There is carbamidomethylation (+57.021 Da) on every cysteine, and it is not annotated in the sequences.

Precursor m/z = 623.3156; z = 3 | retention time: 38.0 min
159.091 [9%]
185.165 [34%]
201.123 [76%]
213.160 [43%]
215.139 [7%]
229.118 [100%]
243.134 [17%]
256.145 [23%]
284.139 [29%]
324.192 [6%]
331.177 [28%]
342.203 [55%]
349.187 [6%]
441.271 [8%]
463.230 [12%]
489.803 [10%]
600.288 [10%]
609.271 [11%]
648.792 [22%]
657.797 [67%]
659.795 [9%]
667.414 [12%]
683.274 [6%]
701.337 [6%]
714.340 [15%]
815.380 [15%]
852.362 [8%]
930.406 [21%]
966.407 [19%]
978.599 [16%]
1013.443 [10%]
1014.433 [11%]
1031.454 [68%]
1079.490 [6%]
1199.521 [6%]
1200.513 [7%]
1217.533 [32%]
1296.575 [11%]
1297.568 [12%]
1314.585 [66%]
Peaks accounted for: {"349.187": "y2", "463.230": "y3", "600.288": "y4", "701.337": "y5", "815.380": "y6", "930.406": "y7", "1031.454": "y8", "1217.533": "y9", "609.271": "y9(2+)", "1314.585": "y10", "657.797": "y10(2+)", "714.340": "y11(2+)", "229.118": "b2", "342.203": "b3", "441.271": "b4", "331.177": "y2-18", "1013.443": "y8-18", "1014.433": "y8-17", "1199.521": "y9-18", "1200.513": "y9-17", "1296.575": "y10-18", "1297.568": "y10-17", "648.792": "y10-18(2+)", "324.192": "b3-18", "201.123": "a2", "185.165": "internal-LV-28", "213.160": "internal-LV", "215.139": "internal-EL-28", "243.134": "internal-EL", "256.145": "internal-PW-28", "284.139": "internal-PW", "159.091": "Imm-W"}
Candidate: VELVLPWTDNTHNW[+15.9949]K, very weak; or VEIVLPWTDNTHNW[+15.9949]K, very weak
Mass alone cannot separate the I and L versions.
Precursor neutral mass: 1866.925 Da

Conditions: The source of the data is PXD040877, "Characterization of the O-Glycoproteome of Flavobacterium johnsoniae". The sample was sourced from Flavobacterium johnsoniae UW101. The sample: strain: UW101; extract: SDS-PAGE gel bands, trypsin digest. The protease used was trypsin. MS used: Orbitrap Fusion Lumos.